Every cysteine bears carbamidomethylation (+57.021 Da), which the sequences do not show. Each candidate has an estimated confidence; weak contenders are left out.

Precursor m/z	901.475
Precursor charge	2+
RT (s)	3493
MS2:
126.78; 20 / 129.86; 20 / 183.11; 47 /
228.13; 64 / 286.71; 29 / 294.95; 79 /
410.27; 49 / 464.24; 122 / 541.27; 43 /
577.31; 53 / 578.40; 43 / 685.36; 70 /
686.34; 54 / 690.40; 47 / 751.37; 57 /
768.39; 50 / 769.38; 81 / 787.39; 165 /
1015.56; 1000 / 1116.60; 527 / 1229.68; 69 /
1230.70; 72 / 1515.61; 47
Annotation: 464.24 y4, 577.31 y5, 690.40 y6, 1015.56 y9, 1116.60 y10, 1229.68 y11, 228.13 b3, 686.34 b7, 787.39 b8, 769.38 b8-H2O, 1230.70 y11 isotope
Likeliest peptide: GAVQ[+0.9840]DTLTPEVLLSAMR 0.85
Modified residues: deamidation on Q4; Calculated mass: 1800.9292 Da; Intensity explained: 80%; Bonds covered: 7 of 16; Protein: Solute carrier family 22 member 12 (SLC22A12, Q96S37); Residues: 309-325; Organism: Homo sapiens; Neutral mass: 1800.935 Da

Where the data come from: Species: Homo sapiens. Cleaved with trypsin. Spectra were acquired by HCD fragmentation.